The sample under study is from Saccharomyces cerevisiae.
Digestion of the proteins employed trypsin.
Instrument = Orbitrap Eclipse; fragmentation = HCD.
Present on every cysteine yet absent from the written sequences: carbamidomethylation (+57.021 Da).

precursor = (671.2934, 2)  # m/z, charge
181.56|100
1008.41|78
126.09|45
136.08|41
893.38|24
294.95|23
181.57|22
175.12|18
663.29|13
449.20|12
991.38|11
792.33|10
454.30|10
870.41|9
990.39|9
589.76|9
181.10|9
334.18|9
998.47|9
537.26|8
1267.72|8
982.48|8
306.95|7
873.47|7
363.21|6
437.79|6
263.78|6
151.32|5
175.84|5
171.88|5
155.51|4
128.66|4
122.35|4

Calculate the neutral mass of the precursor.
Mass (neutral) 1340.572 Da, computed as (m/z − 1.00728) × 2.

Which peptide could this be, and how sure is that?
YK(+42.01)DTENDCVR
Confidence: confident, 98%

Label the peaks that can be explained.
m/z 1008.41: y8
m/z 126.09: immonium K(ac)-NH3
m/z 136.08: immonium Y
m/z 893.38: y7
m/z 175.12: y1
m/z 663.29: y5
m/z 449.20: b3
m/z 991.38: y8-NH3
m/z 792.33: y6
m/z 990.39: y8-H2O
m/z 589.76: y9^2+
m/z 334.18: b2

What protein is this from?
Cytochrome c lysine N-methyltransferase 1 (CTM1, P38818), residues 431 to 440.